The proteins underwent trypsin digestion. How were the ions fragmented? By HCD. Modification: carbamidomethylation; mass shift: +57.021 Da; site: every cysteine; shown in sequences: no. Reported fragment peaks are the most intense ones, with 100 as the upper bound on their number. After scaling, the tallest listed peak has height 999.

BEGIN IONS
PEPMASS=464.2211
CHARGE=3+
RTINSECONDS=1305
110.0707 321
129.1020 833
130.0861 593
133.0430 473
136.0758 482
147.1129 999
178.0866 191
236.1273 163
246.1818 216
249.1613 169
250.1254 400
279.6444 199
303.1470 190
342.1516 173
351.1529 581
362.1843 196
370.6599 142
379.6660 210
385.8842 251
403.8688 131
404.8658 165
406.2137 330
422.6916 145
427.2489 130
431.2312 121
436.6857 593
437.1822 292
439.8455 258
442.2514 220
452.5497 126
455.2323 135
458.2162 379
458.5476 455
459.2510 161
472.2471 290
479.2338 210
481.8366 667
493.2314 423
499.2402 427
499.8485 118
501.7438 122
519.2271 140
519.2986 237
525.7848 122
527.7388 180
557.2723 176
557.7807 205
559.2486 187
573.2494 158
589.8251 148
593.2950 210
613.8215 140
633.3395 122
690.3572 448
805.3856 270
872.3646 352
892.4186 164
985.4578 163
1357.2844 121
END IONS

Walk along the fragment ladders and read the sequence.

Precursor record: m/z 464.2211 | charge 3+ | neutral mass 1389.641 Da.

Reading from the C-terminal end, the y series starts at water plus a proton (19.018):
y1 147.1129: +128.0951 = K
y2 246.1818: +99.0689 = V
y3 406.2137: +160.0319 = C(+57.02)
y4 519.2986: +113.0849 = L/I
y5 633.3395: +114.0409 = N
y6 690.3572: +57.0177 = G
y7 805.3856: +115.0284 = D
y8 892.4186: +87.0330 = S
Gap between the last y ion and the whole peptide (MH+): 498.23 = an open gap

b series, N-terminal end first, starting from the mass of a proton (1.007):
b ion 362.1843: +361.1770 = an open gap
b ion 499.2402: +137.0559 = H
b ion 872.3646: +373.1244 = an open gap
b ion 985.4578: +113.0932 = L/I
Delta mass, final b ion to full peptide (MH+ minus water): 387.18 = an open gap

From these steps alone: <361.1770>HSDGNLCVK. Leu and Ile weigh the same, so both are written L.

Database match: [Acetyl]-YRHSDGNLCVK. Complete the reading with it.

361.1770: [Acetyl]-YR, 361.175 by calculation
Its calculated mass is 1389.646 Da, and the precursor gives 1389.641.

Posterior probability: 99%
Explained peaks: 147.1129 [y1]; 246.1818 [y2]; 406.2137 [y3]; 519.2986 [y4]; 633.3395 [y5]; 690.3572 [y6]; 805.3856 [y7]; 892.4186 [y8]; 593.2950 [y10++]; 362.1843 [b2]; 499.2402 [b3]; 250.1254 [b3++]; 351.1529 [b5++]; 379.6660 [b6++]; 872.3646 [b7]; 436.6857 [b7++]; 985.4578 [b8]; 493.2314 [b8++]; 573.2494 [b9++]; 129.1020 [y1-H2O]; 130.0861 [y1-NH3]; 342.1516 [b5-H2O++]; 370.6599 [b6-H2O++]; 178.0866 [a1]; 458.2162 [precursor-H2O+++]; 458.5476 [precursor-NH3+++]; 110.0707 [immonium H]; 133.0430 [immonium C(cam)]; 136.0758 [immonium Y]